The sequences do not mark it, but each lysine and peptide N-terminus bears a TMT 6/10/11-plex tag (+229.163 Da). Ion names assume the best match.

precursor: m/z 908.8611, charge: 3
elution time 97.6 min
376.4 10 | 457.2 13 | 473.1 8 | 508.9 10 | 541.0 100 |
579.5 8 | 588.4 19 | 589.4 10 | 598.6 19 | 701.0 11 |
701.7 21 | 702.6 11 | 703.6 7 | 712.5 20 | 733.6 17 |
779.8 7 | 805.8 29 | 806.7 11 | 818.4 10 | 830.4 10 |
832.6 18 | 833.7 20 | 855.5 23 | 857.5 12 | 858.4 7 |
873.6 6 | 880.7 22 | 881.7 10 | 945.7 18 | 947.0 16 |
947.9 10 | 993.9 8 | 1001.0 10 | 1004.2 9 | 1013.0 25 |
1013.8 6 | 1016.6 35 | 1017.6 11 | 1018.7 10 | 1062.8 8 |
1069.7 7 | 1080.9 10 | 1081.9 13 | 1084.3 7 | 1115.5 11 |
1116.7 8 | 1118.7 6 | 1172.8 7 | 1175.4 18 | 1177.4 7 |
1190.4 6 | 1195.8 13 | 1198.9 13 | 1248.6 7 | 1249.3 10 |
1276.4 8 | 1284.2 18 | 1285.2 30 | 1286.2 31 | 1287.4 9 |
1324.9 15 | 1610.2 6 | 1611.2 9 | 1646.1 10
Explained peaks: [(376.4, "y1 +K"), (733.6, "y2 +K"), (880.7, "y3 +F"), (993.9, "y4 +I"), (1080.9, "y5 +S"), (541.0, "y5^2"), (1195.8, "y6 +D"), (598.6, "y6^2"), (1324.9, "y7 +E"), (712.5, "y8^2 +V"), (1610.2, "y10 +GE"), (805.8, "y10^2"), (1013.0, "y14^2"), (1198.9, "y17^2 +QMI"), (457.2, "b2 +VQ"), (588.4, "b3 +M"), (832.6, "b5 +IM"), (945.7, "b6 +L"), (1016.6, "b7 +A"), (508.9, "b7^2"), (1172.8, "b9 +VG"), (701.0, "b11^2 +EV"), (1175.4, "b17^2"), (1062.8, "y5-H2O"), (857.5, "b14-H2O^2"), (881.7, "y3+i"), (1017.6, "b7+i")]
Proposed sequence: VQMIMLAVGEVEDSIFKK (very high, 99%)
Modifications: only the fixed ones
Elemental formula: C115[13C]12H213N24[15N]3O33S2
Monoisotopic mass: 2723.5574 Da
Backbone bonds with an ion: 17 of 17
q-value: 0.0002
Species: Homo sapiens

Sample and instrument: In terms of species, the sample is from Homo sapiens. Conditions of this sample: extract: KDM4C chromatin immunoprecipitation (RIME). Protease used: trypsin. Instrument: LTQ Orbitrap Velos; fragmentation: CID. Low-resolution MS/MS; allow 0.5 m/z on fragment masses.